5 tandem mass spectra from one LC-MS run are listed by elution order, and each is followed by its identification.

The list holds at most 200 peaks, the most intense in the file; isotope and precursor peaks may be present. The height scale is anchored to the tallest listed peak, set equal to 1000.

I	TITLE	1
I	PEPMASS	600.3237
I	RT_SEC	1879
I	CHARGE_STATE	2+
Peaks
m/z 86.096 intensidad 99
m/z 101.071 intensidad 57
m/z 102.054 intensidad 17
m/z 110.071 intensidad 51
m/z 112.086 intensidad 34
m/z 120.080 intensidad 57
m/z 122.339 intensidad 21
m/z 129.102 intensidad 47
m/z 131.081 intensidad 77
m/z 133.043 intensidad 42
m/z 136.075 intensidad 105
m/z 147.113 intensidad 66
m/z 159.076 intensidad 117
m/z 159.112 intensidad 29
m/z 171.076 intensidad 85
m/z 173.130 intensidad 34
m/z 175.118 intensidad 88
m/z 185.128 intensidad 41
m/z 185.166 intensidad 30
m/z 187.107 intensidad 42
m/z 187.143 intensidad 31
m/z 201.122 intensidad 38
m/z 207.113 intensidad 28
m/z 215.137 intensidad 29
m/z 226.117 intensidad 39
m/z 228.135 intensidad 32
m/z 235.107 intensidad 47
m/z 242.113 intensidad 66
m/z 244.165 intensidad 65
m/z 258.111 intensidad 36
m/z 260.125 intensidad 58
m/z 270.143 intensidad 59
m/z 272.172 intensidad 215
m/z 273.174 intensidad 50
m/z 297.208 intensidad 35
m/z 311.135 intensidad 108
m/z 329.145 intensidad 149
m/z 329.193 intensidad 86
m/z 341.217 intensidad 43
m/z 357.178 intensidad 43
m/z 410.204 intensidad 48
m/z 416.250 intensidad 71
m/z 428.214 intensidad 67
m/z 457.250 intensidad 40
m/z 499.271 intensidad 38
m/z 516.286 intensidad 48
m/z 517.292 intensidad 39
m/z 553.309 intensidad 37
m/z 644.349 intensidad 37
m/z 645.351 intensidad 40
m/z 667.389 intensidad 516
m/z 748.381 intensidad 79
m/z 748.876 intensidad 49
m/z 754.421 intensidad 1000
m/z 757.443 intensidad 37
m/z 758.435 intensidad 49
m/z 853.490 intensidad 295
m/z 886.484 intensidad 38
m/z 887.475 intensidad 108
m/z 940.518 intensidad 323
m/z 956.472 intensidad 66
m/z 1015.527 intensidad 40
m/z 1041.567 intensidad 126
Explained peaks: y(1) +R = 175.12 | y(2) +P = 272.17 | y(3) +G = 329.19 | y(4) +Q = 457.25 | y(6) +PL = 667.39 | y(7) +S = 754.42 | y(8) +V = 853.49 | y(9) +S = 940.52 | y(10) +T = 1041.57 | b(2) +SA = 159.08 | b(3) +T = 260.13 | y(5)-NH3 = 553.31 | b(3)-H2O = 242.11 | b(4)-H2O = 329.15 | b(5)-H2O = 428.21 | a(2) = 131.08 | SV-CO internal = 159.11 | SV internal = 187.11 | immonium L/I = 86.10 | immonium Q = 101.07 | immonium R-NH3 = 112.09 | y(2) isotope = 273.17
Possible sequences:
- SATSVSPLQGPR (prob. 99%)
Mods: none | Monoisotopic mass: 1198.6306 Da | Protein's organism: Toxoplasma gondii

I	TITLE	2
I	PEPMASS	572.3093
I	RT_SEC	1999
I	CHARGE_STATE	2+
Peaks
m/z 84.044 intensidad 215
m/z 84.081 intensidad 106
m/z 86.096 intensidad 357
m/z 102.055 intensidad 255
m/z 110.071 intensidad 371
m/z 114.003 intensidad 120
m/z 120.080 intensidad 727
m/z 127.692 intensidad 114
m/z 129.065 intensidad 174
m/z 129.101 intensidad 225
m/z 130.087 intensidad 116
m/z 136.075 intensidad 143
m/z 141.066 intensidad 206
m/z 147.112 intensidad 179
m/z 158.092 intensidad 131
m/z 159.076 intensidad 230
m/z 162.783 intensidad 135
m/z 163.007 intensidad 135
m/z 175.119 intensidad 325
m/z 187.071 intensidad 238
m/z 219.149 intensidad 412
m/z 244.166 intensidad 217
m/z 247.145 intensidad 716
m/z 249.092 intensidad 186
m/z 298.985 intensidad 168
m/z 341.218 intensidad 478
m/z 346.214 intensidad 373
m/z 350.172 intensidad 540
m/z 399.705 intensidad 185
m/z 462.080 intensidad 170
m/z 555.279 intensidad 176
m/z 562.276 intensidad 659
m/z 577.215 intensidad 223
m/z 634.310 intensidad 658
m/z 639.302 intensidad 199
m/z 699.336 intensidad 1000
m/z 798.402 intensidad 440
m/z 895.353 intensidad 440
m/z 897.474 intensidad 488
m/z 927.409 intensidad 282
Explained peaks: y(1) +R = 175.12 | y(5) = 562.28 | y(6) +H = 699.34 | y(6)++ = 350.17 | y(7) +V = 798.40 | y(7)++ = 399.71 | y(8) +V = 897.47 | b(2) +VF = 247.15 | b(3) +V = 346.21 | y(1)-NH3 = 158.09 | a(2) = 219.15 | immonium L/I = 86.10 | immonium H = 110.07 | immonium F = 120.08
Possible sequences:
- VFVVHGGLC[+57.0215]R (prob. 99%)
Mods: carbamidomethylation on C9 | Monoisotopic mass: 1142.6019 Da | Protein's organism: Toxoplasma gondii

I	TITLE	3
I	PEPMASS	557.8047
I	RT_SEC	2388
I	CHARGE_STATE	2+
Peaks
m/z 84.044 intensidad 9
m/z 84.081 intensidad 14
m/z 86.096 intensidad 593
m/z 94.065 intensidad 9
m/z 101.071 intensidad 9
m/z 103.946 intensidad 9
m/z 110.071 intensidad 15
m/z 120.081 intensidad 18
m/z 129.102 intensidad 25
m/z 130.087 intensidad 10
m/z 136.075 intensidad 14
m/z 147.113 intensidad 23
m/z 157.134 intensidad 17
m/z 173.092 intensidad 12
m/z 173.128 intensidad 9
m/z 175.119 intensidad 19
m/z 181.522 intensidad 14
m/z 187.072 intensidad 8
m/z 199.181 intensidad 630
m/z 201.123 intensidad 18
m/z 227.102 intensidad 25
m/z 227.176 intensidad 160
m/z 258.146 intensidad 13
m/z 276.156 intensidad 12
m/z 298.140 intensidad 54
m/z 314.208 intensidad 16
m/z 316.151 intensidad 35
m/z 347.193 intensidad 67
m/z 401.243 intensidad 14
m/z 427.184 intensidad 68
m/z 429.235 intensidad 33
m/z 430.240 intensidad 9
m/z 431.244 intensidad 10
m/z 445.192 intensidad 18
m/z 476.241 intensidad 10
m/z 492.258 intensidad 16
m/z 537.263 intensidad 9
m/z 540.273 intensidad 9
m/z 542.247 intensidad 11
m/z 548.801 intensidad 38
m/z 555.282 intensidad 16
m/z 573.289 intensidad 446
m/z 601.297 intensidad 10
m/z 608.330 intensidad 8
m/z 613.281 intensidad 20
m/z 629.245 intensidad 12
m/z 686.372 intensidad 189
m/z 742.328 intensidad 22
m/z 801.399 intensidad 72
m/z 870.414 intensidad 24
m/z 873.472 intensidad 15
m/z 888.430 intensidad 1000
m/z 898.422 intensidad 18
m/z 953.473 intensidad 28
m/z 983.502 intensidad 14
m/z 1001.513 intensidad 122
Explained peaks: y(1) +K = 147.11 | y(2) +E = 276.16 | y(3) +A = 347.19 | y(4) +E = 476.24 | y(5) +P = 573.29 | y(6) +I = 686.37 | y(7) +D = 801.40 | y(8) +S = 888.43 | y(9) +I = 1001.51 | b(2) +II = 227.18 | b(3) +S = 314.21 | b(4) +D = 429.24 | y(1)-H2O = 129.10 | y(1)-NH3 = 130.09 | y(2)-H2O = 258.15 | y(5)-H2O = 555.28 | y(8)-H2O = 870.41 | y(9)-H2O = 983.50 | y(9)-H2O++ = 492.26 | a(2) = 199.18 | a(4) = 401.24 | parent-H2O++ = 548.80 | IS-CO internal = 173.13 | IS internal = 201.12 | PE internal = 227.10 | PEA internal = 298.14 | ISD internal = 316.15 | PEAE internal = 427.18 | immonium E-H2O = 84.04 | immonium K-NH3 = 84.08 | immonium L/I = 86.10 | b(4) isotope = 430.24
Possible sequences:
- IISDIPEAEK (prob. 99%)
Mods: none | Monoisotopic mass: 1113.5918 Da | Protein's organism: Toxoplasma gondii

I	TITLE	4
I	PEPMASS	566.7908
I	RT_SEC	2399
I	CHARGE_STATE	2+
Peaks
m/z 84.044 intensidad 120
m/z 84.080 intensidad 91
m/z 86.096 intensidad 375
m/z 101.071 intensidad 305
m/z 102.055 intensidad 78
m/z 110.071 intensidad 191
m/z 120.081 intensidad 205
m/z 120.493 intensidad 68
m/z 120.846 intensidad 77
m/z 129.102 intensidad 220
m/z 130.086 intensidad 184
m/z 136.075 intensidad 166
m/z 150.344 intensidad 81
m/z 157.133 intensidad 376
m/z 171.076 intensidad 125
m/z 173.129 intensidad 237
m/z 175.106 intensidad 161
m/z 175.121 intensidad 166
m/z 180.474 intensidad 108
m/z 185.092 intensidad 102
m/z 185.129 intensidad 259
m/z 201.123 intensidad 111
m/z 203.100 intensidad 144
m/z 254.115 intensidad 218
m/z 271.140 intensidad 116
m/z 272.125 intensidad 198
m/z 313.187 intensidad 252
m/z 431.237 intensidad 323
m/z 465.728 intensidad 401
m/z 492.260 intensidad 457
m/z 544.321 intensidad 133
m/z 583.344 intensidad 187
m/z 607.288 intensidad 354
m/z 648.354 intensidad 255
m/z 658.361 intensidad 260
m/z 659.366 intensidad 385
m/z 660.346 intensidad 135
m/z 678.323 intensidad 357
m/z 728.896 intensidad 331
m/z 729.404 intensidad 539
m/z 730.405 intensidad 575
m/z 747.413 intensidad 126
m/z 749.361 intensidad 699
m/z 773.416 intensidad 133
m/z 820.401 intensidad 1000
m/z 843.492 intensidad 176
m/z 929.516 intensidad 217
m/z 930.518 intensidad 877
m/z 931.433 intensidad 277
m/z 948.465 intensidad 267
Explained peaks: y(1) +R = 175.12 | y(6) = 820.40 | y(7) +Q = 948.47 | b(2) +IA = 185.13 | b(3) +Q = 313.19 | y(4)-H2O++ = 272.13 | y(7)-NH3 = 931.43 | y(7)-H2O++ = 465.73 | a(2) = 157.13 | immonium E-H2O = 84.04 | immonium K-NH3 = 84.08 | immonium L/I = 86.10 | immonium Q = 101.07 | immonium E = 102.06
Possible sequences:
- IAQMKEEQR (prob. 90%)
Mods: none | Monoisotopic mass: 1131.5706 Da | Protein's organism: Toxoplasma gondii
Another precursor seems to contribute: TTSLANLAQGR, 2+, precursor 566.31. Ions: y(4) = 431.24 | y(5) = 544.32 | y(6) = 658.36 | y(7) = 729.40 | y(9) = 929.52

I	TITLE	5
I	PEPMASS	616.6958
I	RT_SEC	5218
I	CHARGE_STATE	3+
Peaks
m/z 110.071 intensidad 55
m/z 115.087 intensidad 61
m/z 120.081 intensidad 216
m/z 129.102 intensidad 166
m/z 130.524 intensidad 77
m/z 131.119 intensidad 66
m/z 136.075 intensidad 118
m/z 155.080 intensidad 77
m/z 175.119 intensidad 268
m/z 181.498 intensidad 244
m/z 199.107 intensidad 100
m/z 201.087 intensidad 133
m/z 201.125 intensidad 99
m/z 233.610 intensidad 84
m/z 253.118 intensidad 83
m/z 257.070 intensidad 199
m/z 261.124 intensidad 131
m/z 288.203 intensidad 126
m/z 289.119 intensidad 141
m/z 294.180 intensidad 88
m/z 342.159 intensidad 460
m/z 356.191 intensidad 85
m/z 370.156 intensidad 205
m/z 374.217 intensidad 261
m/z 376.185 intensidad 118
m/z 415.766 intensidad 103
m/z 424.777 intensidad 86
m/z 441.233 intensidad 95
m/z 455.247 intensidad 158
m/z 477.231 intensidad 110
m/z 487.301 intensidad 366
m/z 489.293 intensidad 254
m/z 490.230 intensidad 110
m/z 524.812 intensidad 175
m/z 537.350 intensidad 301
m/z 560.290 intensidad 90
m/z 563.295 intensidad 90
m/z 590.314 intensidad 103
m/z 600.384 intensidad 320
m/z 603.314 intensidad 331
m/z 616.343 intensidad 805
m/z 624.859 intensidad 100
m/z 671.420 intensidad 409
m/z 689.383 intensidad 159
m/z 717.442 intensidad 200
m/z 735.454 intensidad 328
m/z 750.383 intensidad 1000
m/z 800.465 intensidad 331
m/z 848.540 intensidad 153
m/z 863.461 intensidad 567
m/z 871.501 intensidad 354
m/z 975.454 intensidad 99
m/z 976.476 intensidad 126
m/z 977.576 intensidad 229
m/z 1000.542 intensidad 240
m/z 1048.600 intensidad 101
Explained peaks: y(1) +R = 175.12 | y(3) +AQ = 374.22 | y(4) +L = 487.30 | y(5) +L = 600.38 | y(6) +A = 671.42 | y(7) +E = 800.47 | y(8) +A = 871.50 | y(9) +E = 1000.54 | b(5) = 537.35 | b(7) +PT = 735.45 | b(8) +I = 848.54 | b(8)++ = 424.78 | b(9) +E = 977.58 | b(9)++ = 489.29 | b(10)++ +A = 524.81 | b(12)++ +EA = 624.86 | b(7)-H2O = 717.44 | b(8)-H2O++ = 415.77 | PT internal = 199.11 | EA internal = 201.09 | PTIE internal = 441.23
Possible sequences:
- GRPLLPTIEAEALLAQR (prob. 99%)
Mods: none | Monoisotopic mass: 1847.0629 Da | Protein's organism: Toxoplasma gondii

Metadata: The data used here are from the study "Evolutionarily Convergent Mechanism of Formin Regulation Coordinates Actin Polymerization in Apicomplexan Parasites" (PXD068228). The sample originates from Toxoplasma gondii ME49. Recorded for this sample: strain: ME49; extract: in-gel tryptic digest. For digestion, trypsin was used. Acquisition instrument: Orbitrap Eclipse.